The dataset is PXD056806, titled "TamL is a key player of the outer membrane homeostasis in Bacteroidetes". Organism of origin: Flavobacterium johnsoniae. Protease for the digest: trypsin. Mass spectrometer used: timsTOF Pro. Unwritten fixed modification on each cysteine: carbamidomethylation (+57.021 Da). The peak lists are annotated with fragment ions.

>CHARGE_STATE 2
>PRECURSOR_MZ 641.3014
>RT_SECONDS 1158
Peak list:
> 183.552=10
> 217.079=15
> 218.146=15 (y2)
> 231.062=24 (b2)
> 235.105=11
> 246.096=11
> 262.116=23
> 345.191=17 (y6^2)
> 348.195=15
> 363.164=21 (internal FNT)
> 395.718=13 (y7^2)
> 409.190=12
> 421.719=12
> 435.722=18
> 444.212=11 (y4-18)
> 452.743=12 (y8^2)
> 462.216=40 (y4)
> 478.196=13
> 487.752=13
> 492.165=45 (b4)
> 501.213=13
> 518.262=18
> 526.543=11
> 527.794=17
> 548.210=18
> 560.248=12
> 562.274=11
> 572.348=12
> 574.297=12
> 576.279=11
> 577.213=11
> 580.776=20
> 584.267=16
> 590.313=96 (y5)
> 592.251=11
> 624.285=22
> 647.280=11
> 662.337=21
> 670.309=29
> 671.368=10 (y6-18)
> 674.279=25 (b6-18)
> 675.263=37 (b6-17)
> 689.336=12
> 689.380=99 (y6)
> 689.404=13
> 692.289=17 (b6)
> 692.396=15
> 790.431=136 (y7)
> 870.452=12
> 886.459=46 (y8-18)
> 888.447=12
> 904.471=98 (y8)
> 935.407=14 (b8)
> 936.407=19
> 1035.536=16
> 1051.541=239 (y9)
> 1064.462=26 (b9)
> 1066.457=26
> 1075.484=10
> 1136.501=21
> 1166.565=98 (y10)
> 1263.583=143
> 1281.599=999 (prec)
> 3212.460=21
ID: DDFNTVKDEAK (near certain)
Mods: none
Explained intensity: 74%
Backbone bonds with an ion: 9 of 10
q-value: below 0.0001
Species: Flavobacterium johnsoniae